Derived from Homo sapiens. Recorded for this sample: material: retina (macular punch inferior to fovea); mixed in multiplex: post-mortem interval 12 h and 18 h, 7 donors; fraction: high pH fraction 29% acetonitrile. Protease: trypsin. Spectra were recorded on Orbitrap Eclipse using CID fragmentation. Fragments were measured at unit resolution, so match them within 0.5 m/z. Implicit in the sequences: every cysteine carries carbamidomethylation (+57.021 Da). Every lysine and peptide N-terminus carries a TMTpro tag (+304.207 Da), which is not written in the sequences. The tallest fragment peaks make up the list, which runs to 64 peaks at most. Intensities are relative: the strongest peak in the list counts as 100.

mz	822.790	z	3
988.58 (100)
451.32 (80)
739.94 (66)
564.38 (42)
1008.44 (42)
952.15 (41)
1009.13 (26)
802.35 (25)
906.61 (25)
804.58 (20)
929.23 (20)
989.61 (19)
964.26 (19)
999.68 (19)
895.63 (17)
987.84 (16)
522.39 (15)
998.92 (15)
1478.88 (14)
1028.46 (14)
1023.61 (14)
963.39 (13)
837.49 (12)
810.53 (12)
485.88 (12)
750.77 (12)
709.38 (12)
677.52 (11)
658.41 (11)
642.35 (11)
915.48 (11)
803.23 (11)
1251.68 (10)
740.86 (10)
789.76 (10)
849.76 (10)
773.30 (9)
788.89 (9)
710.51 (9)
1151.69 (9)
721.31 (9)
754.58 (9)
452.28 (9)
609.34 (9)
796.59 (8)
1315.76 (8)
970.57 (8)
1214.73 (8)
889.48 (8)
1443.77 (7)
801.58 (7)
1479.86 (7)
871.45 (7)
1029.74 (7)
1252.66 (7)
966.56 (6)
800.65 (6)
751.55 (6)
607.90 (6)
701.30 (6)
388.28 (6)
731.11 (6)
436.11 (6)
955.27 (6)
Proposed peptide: EGPTLSVPMVQGECLLK [0.99]
Mods: only the fixed ones
Backbone bonds with an ion: 10 of 16
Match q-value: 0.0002
Source protein: Zinc phosphodiesterase ELAC protein 2 (ELAC2, Q9BQ52)
Residues: 408-424
Protein's organism: Homo sapiens
Neutral mass: 2465.348 Da
Residues the ladder does not order: E1-L5, P8-V10
Ions assigned: 451.32 (y1+) | 452.28 (y1+ 13C) | 564.38 (y2+) | 658.41 (b10++) | 677.52 (y3+) | 731.11 (y10-H2O++) | 739.94 (y10++) | 750.77 (b12++) | 789.76 (y11++) | 802.35 (b5+) | 803.23 (b5+ 13C) | 837.49 (y4+) | 871.45 (b6-H2O+) | 895.63 (b14++) | 952.15 (b15++) | 966.56 (y5+) | 970.57 (b7-H2O+) | 988.58 (b7+ or y15++) | 999.68 (b16-H2O++) | 1008.44 (b16++) | 1023.61 (y6+) | 1151.69 (y7+) | 1315.76 (b10+) | 1443.77 (b11+) | 1478.88 (y10+) | 1479.86 (y10+ 13C)